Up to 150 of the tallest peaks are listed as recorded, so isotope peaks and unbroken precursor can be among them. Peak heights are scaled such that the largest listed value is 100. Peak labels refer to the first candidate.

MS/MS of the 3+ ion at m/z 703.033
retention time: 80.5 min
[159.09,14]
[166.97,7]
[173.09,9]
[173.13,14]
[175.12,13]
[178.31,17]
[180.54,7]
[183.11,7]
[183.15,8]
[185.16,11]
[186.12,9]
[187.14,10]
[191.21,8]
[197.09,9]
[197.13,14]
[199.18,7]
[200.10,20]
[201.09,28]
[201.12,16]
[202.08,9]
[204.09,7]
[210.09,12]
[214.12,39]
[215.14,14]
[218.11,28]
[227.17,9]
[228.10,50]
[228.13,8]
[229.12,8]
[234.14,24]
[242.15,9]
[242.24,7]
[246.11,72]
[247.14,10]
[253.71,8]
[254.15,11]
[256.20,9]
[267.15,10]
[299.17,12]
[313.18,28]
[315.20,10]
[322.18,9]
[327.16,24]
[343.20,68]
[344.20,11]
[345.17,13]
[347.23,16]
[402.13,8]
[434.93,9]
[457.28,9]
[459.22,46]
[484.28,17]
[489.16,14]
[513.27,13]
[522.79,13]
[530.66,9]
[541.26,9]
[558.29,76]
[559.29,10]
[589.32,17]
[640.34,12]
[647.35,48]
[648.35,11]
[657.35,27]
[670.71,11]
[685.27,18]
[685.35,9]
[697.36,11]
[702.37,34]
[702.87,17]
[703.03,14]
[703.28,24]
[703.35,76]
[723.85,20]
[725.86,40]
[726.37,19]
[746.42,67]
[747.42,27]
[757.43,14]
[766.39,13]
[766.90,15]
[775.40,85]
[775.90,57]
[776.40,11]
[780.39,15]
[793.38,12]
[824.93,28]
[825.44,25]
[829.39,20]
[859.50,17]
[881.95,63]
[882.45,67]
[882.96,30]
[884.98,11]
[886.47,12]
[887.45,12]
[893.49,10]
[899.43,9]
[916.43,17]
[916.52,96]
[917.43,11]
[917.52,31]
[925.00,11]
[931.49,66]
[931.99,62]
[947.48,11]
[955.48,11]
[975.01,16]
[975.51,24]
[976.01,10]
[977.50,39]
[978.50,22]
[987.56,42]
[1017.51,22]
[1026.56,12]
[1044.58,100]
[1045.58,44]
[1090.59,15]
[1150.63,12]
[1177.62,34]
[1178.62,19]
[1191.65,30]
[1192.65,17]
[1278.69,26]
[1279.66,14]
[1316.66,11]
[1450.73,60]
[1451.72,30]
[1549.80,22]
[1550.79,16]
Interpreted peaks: 234.14 y2, 347.23 y3, 484.28 y4, 647.35 y5, 746.42 y6, 859.50 y7, 916.52 y8, 987.56 y9, 1044.58 y10, 522.79 y10 2+, 1191.65 y11, 1278.69 y12, 697.36 y13 2+, 1450.73 y14, 725.86 y14 2+, 1549.80 y15, 775.40 y15 2+, 824.93 y16 2+, 881.95 y17 2+, 931.49 y18 2+, 975.01 y19 2+, 246.11 b2, 345.17 b3, 459.22 b4, 558.29 b5, 657.35 b6, 916.43 b9, 1026.56 y10-H2O, 766.39 y15-H2O 2+, 228.10 b2-H2O, 327.16 b3-H2O, 541.26 b5-NH3, 218.11 a2, 703.03 p 3+, 173.13 int LS-CO, 183.11 int LS-H2O, 186.12 int VN-CO, 201.12 int LS, 214.12 int VN, 242.15 int AGI, 299.17 int GAGI, 313.18 int VNV, 559.29 b5 13C, 648.35 y5 13C, 726.37 y14 2+ 13C, 747.42 y6 13C, 766.90 y15-H2O 2+ 13C, 775.90 y15 2+ 13C, 776.40 y15 2+ 13C2, 825.44 y16 2+ 13C, 882.45 y17 2+ 13C, 882.96 y17 2+ 13C2, 917.43 b9 13C, 917.52 y8 13C, 931.99 y18 2+ 13C, 975.51 y19 2+ 13C, 976.01 y19 2+ 13C2, 1045.58 y10 13C, 1192.65 y11 13C, 1451.72 y14 13C
Match: [Carbamidomethyl]-TSVNVVGDSFGAGIVYHLSK (0.70); or something else (0.30)
Measured neutral mass: 2106.077 Da

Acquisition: The sample was sourced from Homo sapiens. The protease used was trypsin. Recorded with HCD fragmentation (instrument: Orbitrap Fusion Lumos).